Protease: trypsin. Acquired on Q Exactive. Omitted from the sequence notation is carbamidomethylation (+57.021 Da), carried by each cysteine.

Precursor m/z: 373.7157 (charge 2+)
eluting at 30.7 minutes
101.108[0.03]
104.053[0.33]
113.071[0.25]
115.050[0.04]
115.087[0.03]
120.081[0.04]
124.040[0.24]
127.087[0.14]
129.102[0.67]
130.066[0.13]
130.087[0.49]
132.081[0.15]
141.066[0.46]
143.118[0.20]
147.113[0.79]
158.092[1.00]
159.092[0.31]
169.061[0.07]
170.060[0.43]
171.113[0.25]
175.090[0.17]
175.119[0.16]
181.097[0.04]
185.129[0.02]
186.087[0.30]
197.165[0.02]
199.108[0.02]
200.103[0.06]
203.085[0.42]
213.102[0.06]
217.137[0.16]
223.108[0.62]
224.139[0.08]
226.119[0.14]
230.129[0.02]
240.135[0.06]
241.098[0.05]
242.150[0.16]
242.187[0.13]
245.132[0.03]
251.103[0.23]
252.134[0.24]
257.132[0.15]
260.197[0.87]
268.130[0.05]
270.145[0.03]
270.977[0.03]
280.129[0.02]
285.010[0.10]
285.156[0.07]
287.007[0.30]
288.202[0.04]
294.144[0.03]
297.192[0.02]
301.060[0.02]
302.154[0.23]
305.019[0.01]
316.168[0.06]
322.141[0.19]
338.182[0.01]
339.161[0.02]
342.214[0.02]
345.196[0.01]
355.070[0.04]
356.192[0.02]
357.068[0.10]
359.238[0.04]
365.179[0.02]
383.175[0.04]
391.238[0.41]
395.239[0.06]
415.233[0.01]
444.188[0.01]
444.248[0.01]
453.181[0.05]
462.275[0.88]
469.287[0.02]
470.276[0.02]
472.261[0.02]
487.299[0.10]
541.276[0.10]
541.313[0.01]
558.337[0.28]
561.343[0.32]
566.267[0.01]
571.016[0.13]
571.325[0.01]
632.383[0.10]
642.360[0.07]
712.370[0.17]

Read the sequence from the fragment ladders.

The precursor ion (m/z 373.7157, charge 2+) has a neutral mass of 745.417 Da.

Here is the y series, read from the C-terminus and starting from water plus a proton (19.018):
y1 147.113: +128.095 = K
y2 260.197: +113.084 = L/I
y3 391.238: +131.041 = M
y4 462.275: +71.037 = A
y5 561.343: +99.068 = V
y6 632.383: +71.040 = A
What remains between the final y ion and the whole peptide (MH+)? 114.04 = N

b series | from N-terminus | start H+ (1.007):
b2 186.087: +185.080 = possibly A + N, or G + Q
b3 285.156: +99.069 = V
b4 356.192: +71.036 = A
Delta mass, final b ion to full peptide (MH+ minus water): 372.22 = an unassigned stretch

NAVAMLK, calculated mass 745.416 Da, is the peptide that was matched. Telling L from I takes more than these masses.

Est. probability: 99%
Ion assignments: 147.113 y1, 260.197 y2, 391.238 y3, 462.275 y4, 561.343 y5, 632.383 y6, 186.087 b2, 285.156 b3, 356.192 b4, 129.102 y1-H2O, 130.087 y1-NH3, 242.187 y2-H2O, 169.061 b2-NH3, 268.130 b3-NH3, 338.182 b4-H2O, 158.092 a2, 242.150 internal AVA, 302.154 internal VAM, 316.168 internal AML, 101.108 immonium K, 104.053 immonium M